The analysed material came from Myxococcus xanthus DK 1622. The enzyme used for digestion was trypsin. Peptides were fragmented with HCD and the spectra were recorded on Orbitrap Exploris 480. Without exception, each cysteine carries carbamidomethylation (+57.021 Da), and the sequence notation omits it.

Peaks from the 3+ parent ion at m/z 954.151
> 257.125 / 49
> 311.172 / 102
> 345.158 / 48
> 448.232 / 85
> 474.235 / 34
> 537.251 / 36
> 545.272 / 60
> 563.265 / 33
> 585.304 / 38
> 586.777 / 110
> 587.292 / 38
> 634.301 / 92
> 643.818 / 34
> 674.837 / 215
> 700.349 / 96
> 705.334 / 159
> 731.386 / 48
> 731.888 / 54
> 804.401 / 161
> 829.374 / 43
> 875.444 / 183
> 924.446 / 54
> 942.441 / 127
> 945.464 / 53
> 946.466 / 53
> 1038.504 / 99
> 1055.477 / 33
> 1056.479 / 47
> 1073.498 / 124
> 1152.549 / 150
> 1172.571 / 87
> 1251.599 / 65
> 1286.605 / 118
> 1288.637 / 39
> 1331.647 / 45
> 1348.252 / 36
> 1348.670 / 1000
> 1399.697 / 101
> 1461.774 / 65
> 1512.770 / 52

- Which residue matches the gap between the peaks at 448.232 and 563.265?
  gap=115.033; residue=aspartate (D); residue mass=115.027

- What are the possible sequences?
  SLQQQEDLMVNLLPVNYAVAADMAAR (99%)

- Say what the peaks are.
  257.125	internal-QQ
311.172	b3-H2O
345.158	internal-MVN
448.232	y4
474.235	internal-PVNY
545.272	internal-PVNYA
563.265	y5
585.304	b5
634.301	y6
674.837	y13++
705.334	y7
731.386	y14++
731.888	y14++ iso1
804.401	y8
829.374	b7
875.444	y9
924.446	b8-H2O
942.441	b8
1038.504	y10
1055.477	b9-H2O
1056.479	b9-NH3
1073.498	b9
1152.549	y11
1172.571	b10
1251.599	y12
1286.605	b11
1331.647	y13-NH3
1348.670	y13
1399.697	b12
1461.774	y14
1512.770	b13

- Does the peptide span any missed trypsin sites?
  No missed sites.

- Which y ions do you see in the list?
  y4, y5, y6, y7, y8, y9, y10, y11, y12, y13 and y14.

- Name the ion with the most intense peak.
  The ion y13 accounts for m/z 1348.670: the last 13 residues (PVNYAVAADMAAR), charge 1+.